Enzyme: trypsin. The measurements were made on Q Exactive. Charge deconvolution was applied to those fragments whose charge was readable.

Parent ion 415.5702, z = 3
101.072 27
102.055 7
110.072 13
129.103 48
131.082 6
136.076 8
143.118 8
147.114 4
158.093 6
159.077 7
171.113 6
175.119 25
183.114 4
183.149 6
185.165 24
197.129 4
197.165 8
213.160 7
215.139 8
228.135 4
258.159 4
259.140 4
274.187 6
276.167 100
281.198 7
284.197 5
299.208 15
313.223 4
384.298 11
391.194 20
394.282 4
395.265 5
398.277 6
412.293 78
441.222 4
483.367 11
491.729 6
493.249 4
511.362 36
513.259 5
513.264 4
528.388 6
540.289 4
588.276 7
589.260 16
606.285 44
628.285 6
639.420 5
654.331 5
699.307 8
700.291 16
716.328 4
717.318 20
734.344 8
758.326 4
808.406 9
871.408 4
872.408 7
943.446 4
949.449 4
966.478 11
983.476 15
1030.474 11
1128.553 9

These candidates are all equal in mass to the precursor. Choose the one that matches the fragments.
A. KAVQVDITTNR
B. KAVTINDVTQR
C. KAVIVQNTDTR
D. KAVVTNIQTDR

Candidate C.

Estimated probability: 0.99
Assignments:
ion	m/z
y1	175.119
y2	276.167
y3	391.194
y5	606.285
y6	734.344
b3	299.208
b4	412.293
b5	511.362
b6	639.420
y1-NH3	158.093
y2-H2O	258.159
y2-NH3	259.140
y5-H2O	588.276
y5-NH3	589.260
y6-H2O	716.328
y6-NH3	717.318
b2-NH3	183.114
b3-H2O	281.198
b4-H2O	394.282
b4-NH3	395.265
a4	384.298
a5	483.367
internal AV-CO	143.118
internal AV	171.113
internal VI-CO	185.165
internal VI	213.160
internal VQ	228.135
internal AVI	284.197
Q immonium	101.072